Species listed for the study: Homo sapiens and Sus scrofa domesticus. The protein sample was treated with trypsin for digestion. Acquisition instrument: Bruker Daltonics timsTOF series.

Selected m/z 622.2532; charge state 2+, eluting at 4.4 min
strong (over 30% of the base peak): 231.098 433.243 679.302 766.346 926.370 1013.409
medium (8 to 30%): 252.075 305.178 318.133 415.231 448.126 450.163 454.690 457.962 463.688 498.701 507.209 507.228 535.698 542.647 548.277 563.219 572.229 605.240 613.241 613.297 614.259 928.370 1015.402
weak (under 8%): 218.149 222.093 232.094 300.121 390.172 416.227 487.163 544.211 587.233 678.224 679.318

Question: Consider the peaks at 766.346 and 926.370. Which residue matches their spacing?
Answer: That is a gap of 160.024, so it matches cysteine (C) with carbamidomethylation (residue mass 160.031).

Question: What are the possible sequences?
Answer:
1) TESC[Carbamidomethyl]SMDQSAK | 0.99

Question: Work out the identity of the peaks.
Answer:
| m/z | ion |
|---|---|
| 218.149 | y2 |
| 305.178 | y3 |
| 433.243 | y4 |
| 548.277 | y5 |
| 679.302 | y6 |
| 766.346 | y7 |
| 926.370 | y8 |
| 463.688 | y8^2+ |
| 1013.409 | y9 |
| 507.209 | y9^2+ |
| 231.098 | b2 |
| 318.133 | b3 |
| 415.231 | y4-H2O |
| 454.690 | y8-H2O^2+ |
| 498.701 | y9-NH3^2+ |
| 563.219 | y10-NH3^2+ |
| 300.121 | b3-H2O |
| 678.224 | b6-H2O |
| 613.241 | p-H2O^2+ |

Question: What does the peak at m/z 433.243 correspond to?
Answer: The peak at m/z 433.243 is y4: the last 4 residues (QSAK), charge 1+.

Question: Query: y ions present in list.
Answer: y2, y3, y4, y5, y6, y7, y8 and y9.

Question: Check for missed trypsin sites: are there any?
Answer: Count: 0.

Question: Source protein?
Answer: Cathepsin E (CTSE, P14091, Homo sapiens), residues 57 to 67.